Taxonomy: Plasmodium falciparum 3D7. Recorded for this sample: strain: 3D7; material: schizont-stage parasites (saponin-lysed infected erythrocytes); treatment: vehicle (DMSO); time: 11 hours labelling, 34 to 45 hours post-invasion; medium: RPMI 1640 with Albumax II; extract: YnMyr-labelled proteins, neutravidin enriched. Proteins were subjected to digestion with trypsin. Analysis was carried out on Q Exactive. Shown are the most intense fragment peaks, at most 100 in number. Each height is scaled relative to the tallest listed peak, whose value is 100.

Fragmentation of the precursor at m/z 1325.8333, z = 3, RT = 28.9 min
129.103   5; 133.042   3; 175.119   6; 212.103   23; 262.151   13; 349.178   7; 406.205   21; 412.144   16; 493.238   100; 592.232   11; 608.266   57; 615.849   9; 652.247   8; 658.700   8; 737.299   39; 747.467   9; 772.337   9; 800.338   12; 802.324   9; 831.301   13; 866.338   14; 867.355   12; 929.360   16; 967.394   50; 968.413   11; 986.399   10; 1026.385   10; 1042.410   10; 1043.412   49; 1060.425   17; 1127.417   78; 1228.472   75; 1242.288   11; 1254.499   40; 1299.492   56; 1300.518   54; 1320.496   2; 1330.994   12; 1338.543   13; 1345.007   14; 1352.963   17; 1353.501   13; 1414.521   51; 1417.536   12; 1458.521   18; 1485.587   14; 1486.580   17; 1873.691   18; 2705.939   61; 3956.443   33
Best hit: QEGDKC[+57.0215]VENPDPTC[+57.0215]NENNGGC[+57.0215]DADATC[+57.0215]TEEDSGSSR [fairly high]
PTMs: carbamidomethylation on C6, carbamidomethylation on C14, carbamidomethylation on C21 and carbamidomethylation on C27; Matched intensity: 69%; Cleavages seen: 16 of 35; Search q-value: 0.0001; Order not fixed by the main ion series: Q1-N9, P10-E16, N17-D22
Peaks accounted for: y1+ +R at 175.12, y2+ +S at 262.15, y3+ +S at 349.18, y4+ +G at 406.21, y5+ +S at 493.24, y6+ +D at 608.27, y7+ +E at 737.30, y8+ +E at 866.34, y9+ +T at 967.39, y10+ +C[+57.0215] at 1127.42, y11+ +T at 1228.47, y12+ +A at 1299.49, y13+ +D at 1414.52, y14+ +A at 1485.59, y27++ at 1458.52, b9+ at 1060.43, b16+ at 1873.69, b4-H2O+ at 412.14, b7-NH3+ at 800.34, b8-NH3+ at 929.36, b9-H2O+ at 1042.41, b9-NH3+ at 1043.41, b11-H2O+ at 1254.50, NP internal at 212.10, imm. C(cam) at 133.04, y14+ M+1 at 1486.58